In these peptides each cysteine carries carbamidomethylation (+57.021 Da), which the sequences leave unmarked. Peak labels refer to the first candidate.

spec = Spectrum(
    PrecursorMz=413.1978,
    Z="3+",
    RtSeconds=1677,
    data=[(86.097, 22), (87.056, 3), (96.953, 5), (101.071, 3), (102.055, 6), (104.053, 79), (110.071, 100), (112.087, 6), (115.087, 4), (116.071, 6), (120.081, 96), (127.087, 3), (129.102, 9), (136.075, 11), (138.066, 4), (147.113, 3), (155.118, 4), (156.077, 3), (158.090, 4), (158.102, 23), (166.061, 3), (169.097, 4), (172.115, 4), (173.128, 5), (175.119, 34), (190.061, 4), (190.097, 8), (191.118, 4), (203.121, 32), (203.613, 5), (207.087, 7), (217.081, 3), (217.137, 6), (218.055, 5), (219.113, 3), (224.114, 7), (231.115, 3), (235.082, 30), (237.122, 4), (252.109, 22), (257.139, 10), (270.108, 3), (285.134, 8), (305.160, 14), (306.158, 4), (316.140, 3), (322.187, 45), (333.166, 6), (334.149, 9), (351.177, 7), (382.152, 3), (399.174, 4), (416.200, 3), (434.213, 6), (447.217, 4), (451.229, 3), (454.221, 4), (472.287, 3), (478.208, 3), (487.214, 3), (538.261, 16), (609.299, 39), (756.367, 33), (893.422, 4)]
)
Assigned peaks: 175.119 is y1 +R | 322.187 is y2 +F | 451.229 is y3 +E | 538.261 is y4 +S | 609.299 is y5 +A | 756.367 is y6 +F | 893.422 is y7 +H | 447.217 is y7 2+ | 231.115 is b2 +MV | 158.090 is y1-NH3 | 305.160 is y2-NH3 | 203.121 is a2 | 191.118 is internal-FA-CO | 217.081 is internal-SE | 219.113 is internal-FA | 224.114 is internal-NH-CO | 252.109 is internal-NH | 257.139 is internal-HF-CO | 285.134 is internal-HF | 351.177 is internal-VNH | 87.056 is immonium N | 102.055 is immonium E | 104.053 is immonium M | 110.071 is immonium H | 112.087 is immonium R-NH3 | 120.081 is immonium F
Ranking:
* MVNHFASEFR 99%
Chemical formula: C55H80N16O15S; Mass error: +0.5 ppm; Matched intensity: 71%; Backbone bonds with an ion: 8 of 9; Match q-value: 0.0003; Observed mass: 1236.572 Da

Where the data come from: Digest: trypsin. These are HCD spectra.